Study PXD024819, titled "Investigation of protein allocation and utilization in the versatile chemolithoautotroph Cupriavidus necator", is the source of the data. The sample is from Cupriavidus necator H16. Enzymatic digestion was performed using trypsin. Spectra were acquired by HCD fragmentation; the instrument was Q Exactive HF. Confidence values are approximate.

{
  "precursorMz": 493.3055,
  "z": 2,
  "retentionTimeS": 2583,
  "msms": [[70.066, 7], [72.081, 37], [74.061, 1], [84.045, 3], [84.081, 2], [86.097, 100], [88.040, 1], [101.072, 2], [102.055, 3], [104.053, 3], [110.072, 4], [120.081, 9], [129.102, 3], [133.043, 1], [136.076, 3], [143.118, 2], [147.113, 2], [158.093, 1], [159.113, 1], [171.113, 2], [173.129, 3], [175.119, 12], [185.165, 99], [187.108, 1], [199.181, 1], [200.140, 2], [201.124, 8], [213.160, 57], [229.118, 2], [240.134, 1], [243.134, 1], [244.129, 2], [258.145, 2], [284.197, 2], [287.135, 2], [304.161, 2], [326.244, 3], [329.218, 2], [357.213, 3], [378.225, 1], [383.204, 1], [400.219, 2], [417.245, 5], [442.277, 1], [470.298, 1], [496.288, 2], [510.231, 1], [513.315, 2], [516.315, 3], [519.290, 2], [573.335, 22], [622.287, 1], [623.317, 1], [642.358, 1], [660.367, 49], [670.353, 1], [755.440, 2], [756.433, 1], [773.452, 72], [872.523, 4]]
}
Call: LVLSGVLER (firm, 99%)
PTMs: none | Calculated mass: 984.5968 Da | Intensity explained: 89% | Bond coverage: 8 of 8 | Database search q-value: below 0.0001 | From protein: Ribosomal protein L11 methyltransferase (prmA, Q0K6X3) | Location: 257-265
Ions assigned:
mz,ion
175.12,y1 +R
304.16,y2 +E
417.25,y3 +L
516.32,y4 +V
573.34,y5 +G
660.37,y6 +S
773.45,y7 +L
872.52,y8 +V
213.16,b2 +LV
326.24,b3 +L
470.30,b5 +SG
158.09,y1-NH3
287.14,y2-NH3
400.22,y3-NH3
642.36,y6-H2O
755.44,y7-H2O
756.43,y7-NH3
378.23,y7-H2O++
185.17,a2
173.13,int LS-CO
201.12,int LS
240.13,int LSG-H2O
243.13,int LE
244.13,int SGV
258.15,int LSG
357.21,int VLSG
72.08,imm. V
84.05,imm. E-H2O
86.10,imm. L/I
102.06,imm. E